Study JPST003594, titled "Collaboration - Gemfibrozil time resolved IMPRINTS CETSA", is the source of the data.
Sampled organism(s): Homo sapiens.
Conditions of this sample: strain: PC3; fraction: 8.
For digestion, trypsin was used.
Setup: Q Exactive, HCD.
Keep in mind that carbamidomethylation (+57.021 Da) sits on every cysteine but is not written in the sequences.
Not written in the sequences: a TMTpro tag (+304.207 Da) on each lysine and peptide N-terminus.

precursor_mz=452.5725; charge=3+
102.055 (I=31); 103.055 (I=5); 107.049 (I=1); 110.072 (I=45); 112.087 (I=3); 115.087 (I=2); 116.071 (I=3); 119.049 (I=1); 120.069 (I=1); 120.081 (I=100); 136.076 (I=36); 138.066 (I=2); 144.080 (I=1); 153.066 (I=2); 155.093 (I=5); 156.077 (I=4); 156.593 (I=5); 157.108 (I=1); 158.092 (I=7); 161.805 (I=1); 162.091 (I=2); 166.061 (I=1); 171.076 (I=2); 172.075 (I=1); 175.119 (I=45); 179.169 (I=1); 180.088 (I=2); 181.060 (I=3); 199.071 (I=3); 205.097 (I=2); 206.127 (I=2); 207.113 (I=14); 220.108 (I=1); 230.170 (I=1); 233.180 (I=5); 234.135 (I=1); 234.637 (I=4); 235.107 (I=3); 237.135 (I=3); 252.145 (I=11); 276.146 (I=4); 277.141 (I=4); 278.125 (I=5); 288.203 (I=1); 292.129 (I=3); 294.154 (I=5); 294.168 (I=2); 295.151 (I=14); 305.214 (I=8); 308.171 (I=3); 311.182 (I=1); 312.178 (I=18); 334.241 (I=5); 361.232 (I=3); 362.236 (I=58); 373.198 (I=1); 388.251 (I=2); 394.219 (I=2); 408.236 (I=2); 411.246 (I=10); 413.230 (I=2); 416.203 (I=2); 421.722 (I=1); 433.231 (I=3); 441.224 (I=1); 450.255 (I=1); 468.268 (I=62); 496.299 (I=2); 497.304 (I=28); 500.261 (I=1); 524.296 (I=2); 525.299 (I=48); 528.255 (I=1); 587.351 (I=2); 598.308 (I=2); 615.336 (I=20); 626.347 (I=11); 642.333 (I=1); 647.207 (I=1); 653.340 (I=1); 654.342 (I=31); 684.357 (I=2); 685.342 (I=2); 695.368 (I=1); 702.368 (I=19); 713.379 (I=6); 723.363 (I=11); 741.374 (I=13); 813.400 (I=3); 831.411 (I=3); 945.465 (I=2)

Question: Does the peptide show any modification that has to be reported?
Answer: No, none.

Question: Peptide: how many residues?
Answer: The peptide has 9 residues.

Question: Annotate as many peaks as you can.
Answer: immonium E (102.055), immonium H (110.072), immonium R-NH3 (112.087), immonium F (120.081), immonium Y (136.076), y2 2+ (156.593), y1-H2O (157.108), y1-NH3 (158.092), y1 (175.119), int. FG (205.097), y3 2+ (206.127), int. SF-CO (207.113), y4 2+ (234.637), int. SF (235.107), int. VH (237.135), int. SFG (292.129), int. GVH (294.154), y2-H2O (294.168), y2-NH3 (295.151), whole tag (305.214), y5 2+ (308.171), y2 (312.178), a1 (334.241), b1 (362.236), y3-NH3 (394.219), y3 (411.246), int. FGVH (441.224), y4-H2O (450.255), y4 (468.268), a2 (497.304), b2 (525.299), y5-NH3 (598.308), y5 (615.336), a3 (626.347), b3 (654.342), y6-H2O (684.357), y6-NH3 (685.342), y6 (702.368), a4 (713.379), b4-H2O (723.363), b4 (741.374), y7-H2O (813.400), y7 (831.411), b6 (945.465)

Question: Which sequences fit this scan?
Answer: GYESFGVHR
ID confidence: confident, 99%

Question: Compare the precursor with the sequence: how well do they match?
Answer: The deviation from the calculated m/z of 452.5724 is +0.2 ppm.

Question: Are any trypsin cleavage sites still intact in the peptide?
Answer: It has none.

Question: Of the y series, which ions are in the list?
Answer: y1, y2, y3, y4, y5, y6 and y7.